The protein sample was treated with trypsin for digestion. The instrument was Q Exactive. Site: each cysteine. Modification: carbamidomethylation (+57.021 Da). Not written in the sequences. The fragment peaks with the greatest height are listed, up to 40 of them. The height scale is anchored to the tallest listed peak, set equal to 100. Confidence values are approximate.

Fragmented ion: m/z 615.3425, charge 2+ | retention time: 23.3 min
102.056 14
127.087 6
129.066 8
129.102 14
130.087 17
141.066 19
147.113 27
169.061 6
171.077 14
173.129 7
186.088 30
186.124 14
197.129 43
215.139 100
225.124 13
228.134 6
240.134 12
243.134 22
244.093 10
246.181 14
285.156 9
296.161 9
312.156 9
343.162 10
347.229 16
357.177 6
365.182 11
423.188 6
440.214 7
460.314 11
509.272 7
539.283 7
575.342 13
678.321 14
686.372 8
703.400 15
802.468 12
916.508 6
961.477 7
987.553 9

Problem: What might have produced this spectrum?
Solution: ELANVQDLTVK
How sure: near certain, 99%
Other candidates: nothing close

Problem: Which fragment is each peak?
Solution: 102.056 a(1); 129.102 y(1)-H2O; 130.087 y(1)-NH3; 147.113 y(1); 186.088 int AN; 215.139 a(2); 225.124 b(2)-H2O; 228.134 int VQ; 243.134 b(2); 244.093 int QD; 246.181 y(2); 285.156 int ANV; 296.161 b(3)-H2O; 343.162 int VQD; 347.229 y(3); 357.177 int QDL; 460.314 y(4); 509.272 b(5)-H2O; 575.342 y(5); 686.372 y(6)-NH3; 703.400 y(6); 802.468 y(7); 916.508 y(8); 987.553 y(9)